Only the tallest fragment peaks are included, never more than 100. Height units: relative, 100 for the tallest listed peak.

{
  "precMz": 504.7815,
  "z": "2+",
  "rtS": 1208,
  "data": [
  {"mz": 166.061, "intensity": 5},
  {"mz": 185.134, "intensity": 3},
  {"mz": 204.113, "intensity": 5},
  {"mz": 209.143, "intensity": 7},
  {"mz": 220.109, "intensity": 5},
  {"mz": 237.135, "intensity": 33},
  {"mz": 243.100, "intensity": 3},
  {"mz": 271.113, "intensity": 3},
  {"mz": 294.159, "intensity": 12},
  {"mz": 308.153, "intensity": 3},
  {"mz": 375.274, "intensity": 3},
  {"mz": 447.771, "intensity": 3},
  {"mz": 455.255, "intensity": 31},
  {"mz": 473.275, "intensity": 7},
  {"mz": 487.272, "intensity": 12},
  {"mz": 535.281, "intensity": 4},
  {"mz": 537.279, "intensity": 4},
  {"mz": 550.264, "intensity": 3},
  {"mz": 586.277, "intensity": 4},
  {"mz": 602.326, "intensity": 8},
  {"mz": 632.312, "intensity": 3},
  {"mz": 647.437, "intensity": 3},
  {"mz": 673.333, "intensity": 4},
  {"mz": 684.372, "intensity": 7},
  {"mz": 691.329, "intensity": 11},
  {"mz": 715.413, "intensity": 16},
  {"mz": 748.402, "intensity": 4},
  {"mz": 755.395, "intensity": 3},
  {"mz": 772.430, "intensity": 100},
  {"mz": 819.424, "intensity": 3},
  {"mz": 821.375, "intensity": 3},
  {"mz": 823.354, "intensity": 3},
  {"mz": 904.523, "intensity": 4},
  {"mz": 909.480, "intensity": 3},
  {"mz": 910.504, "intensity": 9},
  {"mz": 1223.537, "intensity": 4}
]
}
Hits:
1. VHGLEIQGR, 0.99
Mods: none
Calculated mass: 1007.5512 Da
Precursor error: -2.8 ppm
Share of listed intensity explained: 65%
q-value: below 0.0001
Protein match: Mitochondrial amidoxime-reducing component 1 (Mtarc1, Q9CW42)
Protein's organism: Mus musculus
Neutral mass: 1007.548 Da
Annotated peaks:
- 772.430: y7
- 237.135: b2
- 455.255: y8++
- 715.413: y6
- 294.159: b3
- 602.326: y5
- 473.275: y4
- 209.143: a2
- 755.395: y7-NH3
- 909.480: y8

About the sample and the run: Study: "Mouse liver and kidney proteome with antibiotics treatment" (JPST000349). Sample: Mus musculus. Digestion: trypsin. The data come from TripleTOF 5600.